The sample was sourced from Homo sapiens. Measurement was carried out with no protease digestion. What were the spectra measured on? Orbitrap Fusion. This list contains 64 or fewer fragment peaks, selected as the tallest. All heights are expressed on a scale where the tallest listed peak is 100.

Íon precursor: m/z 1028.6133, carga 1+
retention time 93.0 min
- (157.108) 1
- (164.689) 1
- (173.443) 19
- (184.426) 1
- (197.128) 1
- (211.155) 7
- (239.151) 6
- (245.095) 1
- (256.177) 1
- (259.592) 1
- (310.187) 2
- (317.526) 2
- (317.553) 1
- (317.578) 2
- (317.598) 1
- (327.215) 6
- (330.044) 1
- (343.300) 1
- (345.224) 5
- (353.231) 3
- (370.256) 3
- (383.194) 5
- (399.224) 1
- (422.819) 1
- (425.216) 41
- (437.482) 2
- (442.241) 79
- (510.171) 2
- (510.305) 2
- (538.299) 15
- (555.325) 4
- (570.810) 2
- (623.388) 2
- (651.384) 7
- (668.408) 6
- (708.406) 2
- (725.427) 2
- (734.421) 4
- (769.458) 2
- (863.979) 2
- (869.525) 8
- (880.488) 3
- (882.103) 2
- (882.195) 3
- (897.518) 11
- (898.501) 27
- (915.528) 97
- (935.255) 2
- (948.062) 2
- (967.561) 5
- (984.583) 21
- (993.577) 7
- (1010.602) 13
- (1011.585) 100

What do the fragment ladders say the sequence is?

Precursor at m/z 1028.6133 and 1+, hence neutral mass 1027.606 Da.

b series, N-terminal end first, starting from the mass of a proton (1.007):
b2 256.177: +255.170 = a mass that would fit R + V
b3 327.215: +71.038 = A
b4 442.241: +115.026 = D
b5 555.325: +113.084 = L/I
b6 668.408: +113.083 = L/I
b7 769.458: +101.050 = T
b8 897.518: +128.060 = Q
The whole peptide (MH+ - H2O) lies 113.08 above the last b ion, matching L/I

So far the sequence reads <255.170>ADLLTQL, with masses in place of the unread parts. I and L are not distinguished.

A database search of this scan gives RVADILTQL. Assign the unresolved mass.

- RV: calculated 255.170, observed 255.170
Total: 1027.603 Da calculated, 1027.606 Da from the precursor.

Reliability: 0.99
Ion assignments: 256.18 [b2], 327.22 [b3], 442.24 [b4], 555.33 [b5], 668.41 [b6], 769.46 [b7], 897.52 [b8], 425.22 [b4-NH3], 538.30 [b5-NH3], 651.38 [b6-NH3], 880.49 [b8-NH3], 869.53 [a8], 1010.60 [precursor-H2O], 1011.59 [precursor-NH3], 399.22 [internal-VADI]